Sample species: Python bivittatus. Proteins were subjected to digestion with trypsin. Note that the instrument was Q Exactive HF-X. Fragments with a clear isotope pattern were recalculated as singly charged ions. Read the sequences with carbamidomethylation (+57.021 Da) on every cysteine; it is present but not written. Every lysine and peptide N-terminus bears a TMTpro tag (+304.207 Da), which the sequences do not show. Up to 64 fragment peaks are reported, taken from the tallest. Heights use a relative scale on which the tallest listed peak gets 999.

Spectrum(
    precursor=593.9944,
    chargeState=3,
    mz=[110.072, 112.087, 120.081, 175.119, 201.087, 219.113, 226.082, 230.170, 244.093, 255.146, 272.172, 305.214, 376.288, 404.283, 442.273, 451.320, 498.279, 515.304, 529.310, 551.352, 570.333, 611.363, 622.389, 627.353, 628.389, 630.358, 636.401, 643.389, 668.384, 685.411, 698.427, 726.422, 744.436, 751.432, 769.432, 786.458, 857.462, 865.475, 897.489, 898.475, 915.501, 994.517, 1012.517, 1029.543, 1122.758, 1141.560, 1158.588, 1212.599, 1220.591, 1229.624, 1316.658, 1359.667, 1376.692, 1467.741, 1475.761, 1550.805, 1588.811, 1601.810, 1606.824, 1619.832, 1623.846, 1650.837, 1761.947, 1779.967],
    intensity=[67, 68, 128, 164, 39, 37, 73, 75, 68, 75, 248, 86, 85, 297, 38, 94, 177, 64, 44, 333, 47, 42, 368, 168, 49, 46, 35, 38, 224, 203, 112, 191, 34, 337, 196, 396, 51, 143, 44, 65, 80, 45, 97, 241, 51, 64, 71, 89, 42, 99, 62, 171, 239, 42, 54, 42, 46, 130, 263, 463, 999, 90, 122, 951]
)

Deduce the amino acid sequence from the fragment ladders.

Precursor at m/z 593.9944 and 3+, hence neutral mass 1778.961 Da.

From the C-terminus, the y series, with water plus one proton (19.018) as its origin:
y1 175.119: +156.101 = R
y2 272.172: +97.053 = P
y4 515.304: +243.132 = a gap consistent with R + S
y5 628.389: +113.085 = L/I
y6 685.411: +57.022 = G
y7 786.458: +101.047 = T
y8 915.501: +129.043 = E
y9 1029.543: +114.042 = N
y10 1158.588: +129.045 = E
y11 1229.624: +71.036 = A
y12 1376.692: +147.068 = F
Step from the final y ion to the whole peptide (MH+): 403.28 = V with the terminal +304.21

b series, read from the N-terminus, beginning at a proton (1.007):
b1 404.283: +403.276 = V with the terminal +304.21
b2 551.352: +147.069 = F
b3 622.389: +71.037 = A
b4 751.432: +129.043 = E
b5 865.475: +114.043 = N
b6 994.517: +129.042 = E

These steps get as far as VFAENETGL[243.132 Da]PR, leaving the gaps open. L is written for L/I.

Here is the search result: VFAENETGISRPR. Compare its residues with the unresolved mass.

243.132: SR, 243.133 by calculation
Total: 1778.960 Da calculated, 1778.961 Da from the precursor.

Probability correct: 0.99
Marked peaks:
p 1779.967
y7 786.458
b3 622.389
b4 751.432
b2 551.352
b1 404.283
y2 272.172
y9 1029.543
y12 1376.692
y6-17 668.384
y6 685.411
y7-17 769.432
y4-17 498.279
y12-17 1359.667
y1 175.119
b5 865.475
imm(F) 120.081
y11 1229.624
y9-17 1012.517
y11-17 1212.599
tag ion 305.214
a1 376.288
y8 915.501
y2-17 255.146
int. EN-18 226.082
y10 1158.588
int. EN 244.093
imm(R-17) 112.087
y8-17 898.475
y10-17 1141.560
y4 515.304
y5 628.389
b6 994.517
y8-18 897.489
y5-17 611.363
int. AE 201.087
int. FA 219.113